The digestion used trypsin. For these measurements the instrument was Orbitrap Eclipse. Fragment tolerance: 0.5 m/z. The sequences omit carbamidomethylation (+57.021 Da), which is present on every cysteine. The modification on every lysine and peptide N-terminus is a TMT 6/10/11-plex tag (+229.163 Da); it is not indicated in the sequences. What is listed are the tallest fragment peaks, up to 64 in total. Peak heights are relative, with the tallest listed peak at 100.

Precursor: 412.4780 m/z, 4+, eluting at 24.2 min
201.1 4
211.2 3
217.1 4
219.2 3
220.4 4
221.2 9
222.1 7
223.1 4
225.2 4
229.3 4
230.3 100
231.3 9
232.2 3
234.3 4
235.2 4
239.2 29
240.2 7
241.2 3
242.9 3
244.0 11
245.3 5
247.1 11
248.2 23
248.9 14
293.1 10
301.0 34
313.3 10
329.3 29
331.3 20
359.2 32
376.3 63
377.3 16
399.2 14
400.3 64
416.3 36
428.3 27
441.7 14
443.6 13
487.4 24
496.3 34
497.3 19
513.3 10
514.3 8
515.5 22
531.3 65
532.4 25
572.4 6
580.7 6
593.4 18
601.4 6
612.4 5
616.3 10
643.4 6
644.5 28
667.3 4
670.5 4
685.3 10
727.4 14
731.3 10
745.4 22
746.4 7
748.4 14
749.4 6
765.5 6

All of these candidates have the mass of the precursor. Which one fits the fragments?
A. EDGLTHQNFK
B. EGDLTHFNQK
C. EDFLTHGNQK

Choice B (EGDLTHFNQK).

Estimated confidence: near certain, 99%
Annotation: 331.3 a_1; 359.2 b_1; 376.3 y_1; 377.3 y_1 isotope; 416.3 b_2; 441.7 b_6^2; 487.4 y_2-17; 513.3 b_3-18; 515.5 b_7^2; 531.3 b_3; 532.4 b_3 isotope; 572.4 b_8^2; 601.4 y_3-17; 616.3 y_8^2; 727.4 b_5-18; 745.4 b_5; 746.4 b_5 isotope; 748.4 y_4-17; 749.4 y_4-17 isotope; 765.5 y_4